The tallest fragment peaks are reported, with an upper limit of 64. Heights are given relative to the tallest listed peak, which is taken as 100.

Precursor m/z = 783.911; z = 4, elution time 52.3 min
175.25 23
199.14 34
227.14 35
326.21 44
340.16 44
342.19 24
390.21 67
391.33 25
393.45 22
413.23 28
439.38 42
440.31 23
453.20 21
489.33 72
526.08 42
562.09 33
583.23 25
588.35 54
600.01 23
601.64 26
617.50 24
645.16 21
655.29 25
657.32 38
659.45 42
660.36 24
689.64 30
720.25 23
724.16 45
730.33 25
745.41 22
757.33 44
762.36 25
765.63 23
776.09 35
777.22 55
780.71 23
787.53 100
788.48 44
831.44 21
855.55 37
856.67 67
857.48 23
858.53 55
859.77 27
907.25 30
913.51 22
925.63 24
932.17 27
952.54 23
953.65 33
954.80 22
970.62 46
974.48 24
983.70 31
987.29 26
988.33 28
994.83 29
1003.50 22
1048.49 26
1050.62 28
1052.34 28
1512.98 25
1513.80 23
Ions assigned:
| m/z | ion |
|---|---|
| 175.25 | y1 +R |
| 390.21 | y4 +GTG |
| 489.33 | y5 +V |
| 588.35 | y6 +V |
| 659.45 | y7 +A |
| 730.33 | y8 +A |
| 787.53 | y9 +G |
| 858.53 | y10 +A |
| 757.33 | y16 2+ |
| 326.21 | b3 +DPI |
| 439.38 | b4 +I |
| 657.32 | b6 +FA |
| 393.45 | b7 2+ +Q |
| 970.62 | b9 +AN |
| 925.63 | y19-H2O 2+ |
| 952.54 | b9-H2O |
| 1050.62 | b10-NH3 |
| 391.33 | y4 isotope |
| 660.36 | y7 isotope |
| 788.48 | y9 isotope |
Best hit: DPIIFAQANPTPEILPEDALEAGAAVVGTGR
Estimated confidence: confident
Modified residues: none
Chemical formula: C139H222N36O46
Intensity explained: 40%
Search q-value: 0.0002
Protein's organism: Ruminiclostridium cellulolyticum
Neutral mass: 3131.615 Da

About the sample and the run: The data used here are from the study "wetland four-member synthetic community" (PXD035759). Sample details: organism: Ruminiclostridium cellulolyticum + Desulfovibrio vulgaris + Methanospirillum hungatei + Methanosaeta concilii; strain: H10 + Hildenborough + JF-1 + GP6; material: cells (quad-culture cell pellet); medium: modified VM medium with 10 g/L cellulose. Peptides were generated by digestion with trypsin. Setup: LTQ Orbitrap Elite, HCD. Fragment tolerance: 0.5 m/z.